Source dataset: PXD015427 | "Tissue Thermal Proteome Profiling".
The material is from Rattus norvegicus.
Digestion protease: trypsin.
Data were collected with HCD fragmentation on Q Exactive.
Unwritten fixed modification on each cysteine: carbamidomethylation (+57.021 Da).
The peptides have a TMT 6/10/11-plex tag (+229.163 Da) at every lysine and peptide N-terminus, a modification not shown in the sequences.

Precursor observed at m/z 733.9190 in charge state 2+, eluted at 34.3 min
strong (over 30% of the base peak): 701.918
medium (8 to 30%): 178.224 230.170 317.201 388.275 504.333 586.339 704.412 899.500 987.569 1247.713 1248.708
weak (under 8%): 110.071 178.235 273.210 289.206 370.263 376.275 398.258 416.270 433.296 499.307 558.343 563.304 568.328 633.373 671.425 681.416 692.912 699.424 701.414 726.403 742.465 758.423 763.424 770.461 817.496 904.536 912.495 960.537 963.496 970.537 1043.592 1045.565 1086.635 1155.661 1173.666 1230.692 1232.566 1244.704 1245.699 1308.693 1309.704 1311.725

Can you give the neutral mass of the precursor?
1465.823 Da, calculated as (m/z − 1.00728) × 2.

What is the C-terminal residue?
That is lysine (K).

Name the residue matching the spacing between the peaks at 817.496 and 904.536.
The residue matching the gap of 87.040 is serine (S), residue mass 87.032.

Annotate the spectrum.
y1 +K 376.275; y2 +G 433.296; y3 +A 504.333; y4 +E 633.373; y5 +A 704.412; y6 +L 817.496; y7 +S 904.536; b1 +S 317.201; b2 +V 416.270; b3 +M[Oxidation] 563.304; b5 +SL 763.424; b7 +AE 963.496; y8-CH4SO 987.569; y9-CH4SO 1086.635; b2-H2O 398.258; b3-CH4SO 499.307; b4-CH4SO 586.339; b5-CH4SO 699.424; b6-CH4SO 770.461; b7-CH4SO 899.500; b8-CH4SO 970.537; a1 289.206; a2 388.275; prec-CH4SO^2 701.918; tag ion 230.170

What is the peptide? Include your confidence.
SVM[Oxidation]SLAEAGK, very high, 99%

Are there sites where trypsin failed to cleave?
No, none.

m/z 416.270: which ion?
Identity of m/z 416.270: b2 - the first 2 residues (SV), charge 1+.

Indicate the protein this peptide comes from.
Calretinin (Calb2, P47728), residues 246 to 255.